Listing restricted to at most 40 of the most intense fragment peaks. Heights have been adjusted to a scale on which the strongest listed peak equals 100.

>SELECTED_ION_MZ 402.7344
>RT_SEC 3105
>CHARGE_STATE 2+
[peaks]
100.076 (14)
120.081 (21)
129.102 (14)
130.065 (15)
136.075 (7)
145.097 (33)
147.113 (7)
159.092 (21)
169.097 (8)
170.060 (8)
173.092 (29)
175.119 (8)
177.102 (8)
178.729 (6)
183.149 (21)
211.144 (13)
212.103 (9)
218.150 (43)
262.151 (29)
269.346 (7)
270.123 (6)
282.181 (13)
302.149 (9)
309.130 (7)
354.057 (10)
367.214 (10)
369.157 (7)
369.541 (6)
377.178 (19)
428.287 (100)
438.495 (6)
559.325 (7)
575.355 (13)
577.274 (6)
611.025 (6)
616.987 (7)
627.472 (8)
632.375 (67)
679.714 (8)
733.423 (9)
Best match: ATGFPIAK 0.99
PTMs: none
Elemental formula: C38H61N9O10
Matched intensity: 67%
Cleavages seen: 6 of 7
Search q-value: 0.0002
Organism: Chlamydomonas reinhardtii
Observed mass: 803.454 Da
Peak assignments:
428.287  y4
632.375  y6
218.150  y2
145.097  a2
173.092  b2
120.081  F immonium
183.149  int(PI-CO)
377.178  b4
129.102  y1-H2O
211.144  int(PI)
282.181  int(PIA)
575.355  y5
367.214  y7^2
302.149  int(GFP)
212.103  b3-H2O
733.423  y7
147.113  y1

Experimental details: The analysed material came from Chlamydomonas reinhardtii. Experimental condition: material: soluble secretome of mating gametes; extract: SDS-PAGE gel slice, tryptic digest. Digestion enzyme: trypsin. Instrument used: Orbitrap Fusion.